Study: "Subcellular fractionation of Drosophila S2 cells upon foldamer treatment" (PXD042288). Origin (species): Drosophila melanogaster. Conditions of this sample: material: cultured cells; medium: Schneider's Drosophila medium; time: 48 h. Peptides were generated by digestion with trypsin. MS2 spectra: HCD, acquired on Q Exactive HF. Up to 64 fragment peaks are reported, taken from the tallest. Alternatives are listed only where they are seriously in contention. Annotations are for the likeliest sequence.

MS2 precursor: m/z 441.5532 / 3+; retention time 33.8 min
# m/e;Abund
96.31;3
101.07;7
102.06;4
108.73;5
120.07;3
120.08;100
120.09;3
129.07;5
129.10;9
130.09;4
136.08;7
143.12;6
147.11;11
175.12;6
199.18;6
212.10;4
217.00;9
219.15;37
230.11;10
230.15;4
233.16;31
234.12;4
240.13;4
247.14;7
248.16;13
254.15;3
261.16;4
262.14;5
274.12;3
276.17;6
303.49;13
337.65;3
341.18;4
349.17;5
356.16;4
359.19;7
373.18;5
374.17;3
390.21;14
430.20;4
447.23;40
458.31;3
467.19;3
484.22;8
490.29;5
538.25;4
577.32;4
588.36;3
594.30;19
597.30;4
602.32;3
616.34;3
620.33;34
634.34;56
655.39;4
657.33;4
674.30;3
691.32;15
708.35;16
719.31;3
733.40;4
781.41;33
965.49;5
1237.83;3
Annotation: a2 = 101.07; imm(F) = 120.08; b2 = 129.07; y1 = 175.12; b3-H2O = 212.10; b3 = 230.11; y2 = 276.17; y3-NH3 = 373.18; internal TQSG = 374.17; y3 = 390.21; y4-NH3 = 430.20; y4 = 447.23; b6-H2O = 484.22; y5 = 594.30; b7-H2O = 597.30; y6-NH3 = 691.32; y6 = 708.35; y9 = 965.49
ID: GATQSGINFGNTR
ID confidence: 0.99
Chemical formula: C54H87N19O20 | Monoisotopic mass: 1321.6375 Da | Precursor error: +0.2 ppm | Cleavages seen: 9 of 12
Probably co-isolated: VFGSLETK, charge 2, m/z 440.74; its peaks: y1 = 147.11; b2 = 247.14; y2 = 248.16; y4 = 490.29; y5 = 577.32; y6 = 634.34; y7 = 781.41